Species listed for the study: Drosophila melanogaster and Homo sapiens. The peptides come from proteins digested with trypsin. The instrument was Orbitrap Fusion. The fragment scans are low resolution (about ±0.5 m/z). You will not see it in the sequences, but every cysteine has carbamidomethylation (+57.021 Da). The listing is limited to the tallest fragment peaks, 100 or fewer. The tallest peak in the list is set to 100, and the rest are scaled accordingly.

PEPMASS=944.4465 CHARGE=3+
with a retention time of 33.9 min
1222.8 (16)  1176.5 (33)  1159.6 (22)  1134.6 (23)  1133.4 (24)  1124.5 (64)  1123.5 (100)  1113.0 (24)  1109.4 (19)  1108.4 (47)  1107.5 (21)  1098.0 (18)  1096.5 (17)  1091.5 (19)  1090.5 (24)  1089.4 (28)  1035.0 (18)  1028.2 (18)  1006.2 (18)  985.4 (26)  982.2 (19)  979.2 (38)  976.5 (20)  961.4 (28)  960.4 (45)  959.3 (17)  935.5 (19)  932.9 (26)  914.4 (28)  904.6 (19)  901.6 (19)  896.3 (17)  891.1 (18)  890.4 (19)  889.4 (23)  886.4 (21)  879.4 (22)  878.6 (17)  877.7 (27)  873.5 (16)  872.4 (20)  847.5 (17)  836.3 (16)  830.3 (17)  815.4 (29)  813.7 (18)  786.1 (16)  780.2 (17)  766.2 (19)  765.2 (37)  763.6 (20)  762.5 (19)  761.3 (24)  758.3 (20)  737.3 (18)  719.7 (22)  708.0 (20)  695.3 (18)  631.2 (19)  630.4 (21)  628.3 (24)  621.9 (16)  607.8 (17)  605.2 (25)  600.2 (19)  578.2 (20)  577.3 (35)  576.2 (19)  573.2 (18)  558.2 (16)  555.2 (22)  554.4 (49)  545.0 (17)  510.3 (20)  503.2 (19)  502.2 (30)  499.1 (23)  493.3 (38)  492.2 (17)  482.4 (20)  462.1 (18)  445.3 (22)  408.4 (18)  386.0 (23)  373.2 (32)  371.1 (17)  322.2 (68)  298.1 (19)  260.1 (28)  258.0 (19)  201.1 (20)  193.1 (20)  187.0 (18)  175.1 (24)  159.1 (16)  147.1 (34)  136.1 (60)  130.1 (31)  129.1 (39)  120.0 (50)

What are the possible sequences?
VSEEQSFTAEVVGYESEAQMQELLK
Conf.: confident

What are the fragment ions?
Imm-F at 120.0; y1-H2O at 129.1; Imm-Y at 136.1; y1 at 147.1; b2 at 187.0; y2 at 260.1; y3 at 373.2; y4 at 502.2; b5 at 573.2; y5 at 630.4; y6 at 761.3; y13++ or b14++ at 763.6; y7-NH3 or b16++ at 872.4; y7 at 889.4; y8 at 960.4; y9 at 1089.4; y9 13C at 1090.5; b10 at 1108.4; b10 13C at 1109.4; y10 at 1176.5

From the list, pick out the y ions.
y1, y2, y3, y4, y5, y6, y7, y8, y9 and y10.

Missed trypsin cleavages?
Count: 0.

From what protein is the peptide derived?
THO complex subunit 5 (thoc5, Q9W1F4, Drosophila melanogaster), residues 224 to 248.